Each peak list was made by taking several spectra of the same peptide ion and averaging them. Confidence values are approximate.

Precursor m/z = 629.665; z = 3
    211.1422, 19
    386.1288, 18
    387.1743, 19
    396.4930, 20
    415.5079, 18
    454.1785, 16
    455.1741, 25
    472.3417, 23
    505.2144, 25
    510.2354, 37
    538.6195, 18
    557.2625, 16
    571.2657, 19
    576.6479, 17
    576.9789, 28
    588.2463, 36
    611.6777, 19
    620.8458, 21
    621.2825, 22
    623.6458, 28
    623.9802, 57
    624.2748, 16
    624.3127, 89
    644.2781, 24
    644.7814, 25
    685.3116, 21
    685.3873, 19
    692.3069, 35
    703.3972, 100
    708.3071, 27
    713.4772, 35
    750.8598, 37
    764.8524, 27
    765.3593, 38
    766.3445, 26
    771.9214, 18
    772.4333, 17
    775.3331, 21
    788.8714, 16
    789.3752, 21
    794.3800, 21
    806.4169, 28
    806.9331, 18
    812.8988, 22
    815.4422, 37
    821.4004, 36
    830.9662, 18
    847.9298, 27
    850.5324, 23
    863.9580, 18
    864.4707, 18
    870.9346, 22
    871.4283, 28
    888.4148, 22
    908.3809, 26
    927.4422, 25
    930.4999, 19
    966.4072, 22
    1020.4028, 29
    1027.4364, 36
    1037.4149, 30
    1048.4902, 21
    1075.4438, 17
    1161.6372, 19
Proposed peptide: C(+57.02)PSHPLSEEHLQLLVK [confident]
Cleavages seen: 13 of 15 | Residues whose order the peaks leave open: P5-L6, S7-E8
Fragment assignments: 472.3417 y4; 713.4772 y6 +LQ; 850.5324 y7 +H; 703.3972 y12^2+; 771.9214 y13^2+ +H; 815.4422 y14^2+ +S; 863.9580 y15^2+ +P; 692.3069 b6; 908.3809 b8 +SE; 1037.4149 b9 +E; 644.2781 b11^2+ +HL; 708.3071 b12^2+ +Q; 764.8524 b13^2+ +L; 821.4004 b14^2+ +L; 870.9346 b15^2+ +V; 806.4169 y14-18^2+; 806.9331 y14-17^2+; 812.8988 b14-17^2+; 623.6458 parent-18^3+; 623.9802 parent-17^3+; 624.3127 parent-17^3+ iso1; 644.7814 b11^2+ iso1; 765.3593 b13^2+ iso1; 772.4333 y13^2+ iso1; 864.4707 y15^2+ iso1; 871.4283 b15^2+ iso1

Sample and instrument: Species of origin: Zea mays. The fragmentation method was CID.